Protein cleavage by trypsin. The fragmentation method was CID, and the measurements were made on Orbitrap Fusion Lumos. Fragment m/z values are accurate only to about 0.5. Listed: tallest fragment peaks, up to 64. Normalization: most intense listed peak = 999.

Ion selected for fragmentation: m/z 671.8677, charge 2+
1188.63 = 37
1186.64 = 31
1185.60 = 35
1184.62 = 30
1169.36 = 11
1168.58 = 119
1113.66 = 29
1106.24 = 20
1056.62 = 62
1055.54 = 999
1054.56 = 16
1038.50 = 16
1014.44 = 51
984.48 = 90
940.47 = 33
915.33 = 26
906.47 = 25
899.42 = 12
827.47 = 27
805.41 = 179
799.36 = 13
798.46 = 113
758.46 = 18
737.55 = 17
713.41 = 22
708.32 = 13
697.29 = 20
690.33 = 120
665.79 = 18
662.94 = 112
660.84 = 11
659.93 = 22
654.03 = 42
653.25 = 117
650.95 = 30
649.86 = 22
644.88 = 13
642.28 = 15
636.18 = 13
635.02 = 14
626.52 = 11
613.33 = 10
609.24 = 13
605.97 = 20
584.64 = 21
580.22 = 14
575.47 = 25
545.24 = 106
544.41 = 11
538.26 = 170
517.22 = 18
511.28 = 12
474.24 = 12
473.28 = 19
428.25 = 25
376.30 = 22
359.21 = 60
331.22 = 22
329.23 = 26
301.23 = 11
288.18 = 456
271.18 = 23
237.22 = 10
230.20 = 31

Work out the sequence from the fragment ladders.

Given a precursor m/z of 671.8677 and a charge of 2+, the neutral mass equals 1341.721 Da.

Stepping through the y ions from the C-terminus, beginning from water plus a proton (19.018):
y2 288.18: +269.16 = possibly L/I + R
y ion 798.46: +510.28 = residues left unassigned
y ion 984.48: +186.02 = W
Beyond the last y ion, up to the whole peptide (MH+): 358.25 = E with the terminal +229.16

b fragments, read from the N-terminus, starting with one proton (1.007):
b1 359.21: +358.20 = E with the terminal +229.16
b2 545.24: +186.03 = W
b4 713.41: +168.17 = possibly A + P
b5 827.47: +114.06 = N
b6 940.47: +113.00 = L/I
b7 1055.54: +115.07 = D
b8 1168.58: +113.04 = L/I
Beyond the last b ion, up to the whole peptide (MH+, less water): 156.14 = R

These steps get as far as [+229.1629]-EW[168.17 Da]NLDLR, leaving the gaps open. Mass does not tell L from I, so L stands for either.

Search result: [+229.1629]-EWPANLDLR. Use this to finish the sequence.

The gap of 168.17 is PA, calculated 168.090.
Calculated mass 1341.724 Da; observed 1341.721 Da.

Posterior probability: 99%
Assigned peaks:
| m/z | ion |
|---|---|
| 288.18 | y2+ |
| 798.46 | y7+ |
| 984.48 | y8+ |
| 359.21 | b1+ |
| 545.24 | b2+ |
| 713.41 | b4+ |
| 827.47 | b5+ |
| 940.47 | b6+ |
| 1055.54 | b7+ |
| 1168.58 | b8+ |
| 271.18 | y2-NH3+ |
| 331.22 | a1+ |
| 662.94 | parent-H2O++ |
| 1056.62 | b7+ isotope |